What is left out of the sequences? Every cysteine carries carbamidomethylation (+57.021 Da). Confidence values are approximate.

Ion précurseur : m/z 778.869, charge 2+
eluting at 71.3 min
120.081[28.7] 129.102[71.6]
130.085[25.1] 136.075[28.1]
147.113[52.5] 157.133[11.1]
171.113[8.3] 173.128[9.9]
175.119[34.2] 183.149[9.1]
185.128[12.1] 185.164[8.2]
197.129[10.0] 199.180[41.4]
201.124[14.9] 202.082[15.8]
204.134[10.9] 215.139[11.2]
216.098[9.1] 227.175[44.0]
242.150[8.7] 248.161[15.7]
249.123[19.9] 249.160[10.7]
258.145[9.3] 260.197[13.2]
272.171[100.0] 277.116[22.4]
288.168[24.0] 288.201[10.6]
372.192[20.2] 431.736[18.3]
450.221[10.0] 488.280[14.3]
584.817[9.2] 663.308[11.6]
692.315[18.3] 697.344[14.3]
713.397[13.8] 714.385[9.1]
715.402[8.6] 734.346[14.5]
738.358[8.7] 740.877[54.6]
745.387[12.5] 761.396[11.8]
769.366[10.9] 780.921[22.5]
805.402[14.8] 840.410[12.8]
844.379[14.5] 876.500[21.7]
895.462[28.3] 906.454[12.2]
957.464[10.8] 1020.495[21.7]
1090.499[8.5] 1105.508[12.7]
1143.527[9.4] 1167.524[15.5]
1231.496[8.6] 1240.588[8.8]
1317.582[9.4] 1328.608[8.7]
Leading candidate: EFLM(+15.99)NTLNQSDTK, secure, 99%
Formula: C65H105N17O25S
Monoisotopic mass: 1555.7188 Da
Intensity explained: 30%
Bonds covered: 9 of 12
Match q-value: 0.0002
Source protein: Pre-mRNA cleavage complex 2 protein Pcf11 (PCF11, O94913)
Protein positions: 316-328
Taxon: Homo sapiens
Stretches of unproven order: E1-F2, N8-Q9, S10-D11
Labelled peaks: 120.081 = Imm-F, 129.102 = y1-H2O, 130.085 = y1-NH3, 147.113 = y1, 248.161 = y2, 249.123 = a2, 277.116 = b2, 372.192 = b3-H2O, 450.221 = y4, 692.315 = y6, 805.402 = y7, 906.454 = y8, 1020.495 = y9, 1090.499 = b9-NH3, 1167.524 = y10

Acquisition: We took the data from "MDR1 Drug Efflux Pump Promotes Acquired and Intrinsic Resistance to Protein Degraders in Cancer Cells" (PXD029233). The sample originates from Homo sapiens. Conditions of this sample: strain: SUM159; material: cancer cells; resistance: MZ1-resistant; extract: total proteome. The digest was prepared with trypsin. Ions fragmented via HCD.